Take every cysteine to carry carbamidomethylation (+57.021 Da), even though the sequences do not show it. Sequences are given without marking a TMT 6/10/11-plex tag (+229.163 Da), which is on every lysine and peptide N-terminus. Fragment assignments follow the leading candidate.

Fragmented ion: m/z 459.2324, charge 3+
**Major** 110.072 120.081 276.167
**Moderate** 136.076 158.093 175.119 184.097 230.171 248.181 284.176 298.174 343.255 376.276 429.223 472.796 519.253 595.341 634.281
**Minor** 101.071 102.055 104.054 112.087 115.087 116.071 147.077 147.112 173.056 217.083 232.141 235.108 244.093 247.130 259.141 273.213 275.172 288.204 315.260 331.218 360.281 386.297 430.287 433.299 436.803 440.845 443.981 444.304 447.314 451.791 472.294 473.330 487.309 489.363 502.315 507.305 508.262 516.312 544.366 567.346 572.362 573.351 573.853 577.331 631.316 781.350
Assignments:
immonium H	110.072
immonium R-NH3	112.087
immonium F	120.081
y1-NH3	158.093
int(N(deam)G)	173.056
y1	175.119
int(DT)	217.083
cleaved tag	230.171
int(N(deam)GA)	244.093
y2-NH3	259.141
y2	276.167
b3 2+	298.174
a1	315.260
b1	343.255
b5 2+	429.223
a2	430.287
y5	519.253
a3	567.346
b3-H2O	577.331
b3	595.341
y6	634.281
y7	781.350
Rank 1: LDHFN(deam)GADTR, high
PTMs: deamidation on N5; Chemical formula: C56[13C]4H91N16[15N]O20; Precursor mass error: +1.7 ppm; Bond coverage: 6 of 9; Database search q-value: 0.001; Protein: Serine protease 59, putative (prss59, I3JXE3); Residues: 65-74; Measured neutral mass: 1374.675 Da; Order taken from the database: D2-H3, G6-D8

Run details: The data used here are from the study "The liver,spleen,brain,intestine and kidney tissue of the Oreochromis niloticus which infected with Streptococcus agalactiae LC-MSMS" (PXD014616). The sample under study is from Oreochromis niloticus niloticus. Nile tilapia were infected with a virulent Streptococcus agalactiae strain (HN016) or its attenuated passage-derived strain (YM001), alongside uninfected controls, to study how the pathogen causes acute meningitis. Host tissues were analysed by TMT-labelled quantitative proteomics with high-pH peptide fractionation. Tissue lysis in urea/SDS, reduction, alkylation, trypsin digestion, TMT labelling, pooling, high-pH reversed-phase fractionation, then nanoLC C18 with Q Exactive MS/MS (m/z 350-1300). Peptides were produced with trypsin as the protease. Tandem mass spectra were obtained on Q Exactive by means of HCD fragmentation.